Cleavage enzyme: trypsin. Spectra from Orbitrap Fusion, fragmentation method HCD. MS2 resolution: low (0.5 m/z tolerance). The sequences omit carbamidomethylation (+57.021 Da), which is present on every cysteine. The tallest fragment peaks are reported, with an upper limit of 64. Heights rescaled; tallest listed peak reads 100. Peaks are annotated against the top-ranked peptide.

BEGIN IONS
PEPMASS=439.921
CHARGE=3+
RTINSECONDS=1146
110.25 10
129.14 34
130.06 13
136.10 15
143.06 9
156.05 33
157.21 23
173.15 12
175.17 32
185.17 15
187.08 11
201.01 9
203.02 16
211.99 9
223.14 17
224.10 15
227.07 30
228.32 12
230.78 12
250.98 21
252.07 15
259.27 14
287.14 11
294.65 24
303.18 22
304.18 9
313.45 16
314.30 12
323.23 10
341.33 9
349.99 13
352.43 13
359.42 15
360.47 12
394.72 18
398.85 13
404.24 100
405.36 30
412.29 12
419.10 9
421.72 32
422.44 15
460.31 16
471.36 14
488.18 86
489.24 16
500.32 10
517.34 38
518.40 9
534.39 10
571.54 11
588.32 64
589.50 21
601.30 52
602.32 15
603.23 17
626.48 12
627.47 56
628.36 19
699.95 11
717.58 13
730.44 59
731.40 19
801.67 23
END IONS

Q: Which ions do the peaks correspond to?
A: 404.24 (y3); 488.18 (b4); 588.32 (y5); 730.44 (b6); 601.30 (b5); 517.34 (y4); 175.17 (y1); 405.36 (y3 13C); 294.65 (y5²⁺); 303.18 (y2); 589.50 (y5 13C); 731.40 (b6 13C); 489.24 (b4 13C); 602.32 (b5 13C); 359.42 (y6²⁺); 259.27 (y4²⁺); 500.32 (y4-NH3); 518.40 (y4 13C)

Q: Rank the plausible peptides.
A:
#1 TRTEIEAITKR | near certain, 99%

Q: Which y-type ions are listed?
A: y1, y2, y3, y4, y5 and y6.

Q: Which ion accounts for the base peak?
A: The annotation at m/z 404.24 is y3, which stands for the last 3 residues (TKR), charge 1+.

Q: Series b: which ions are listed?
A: b4, b5 and b6.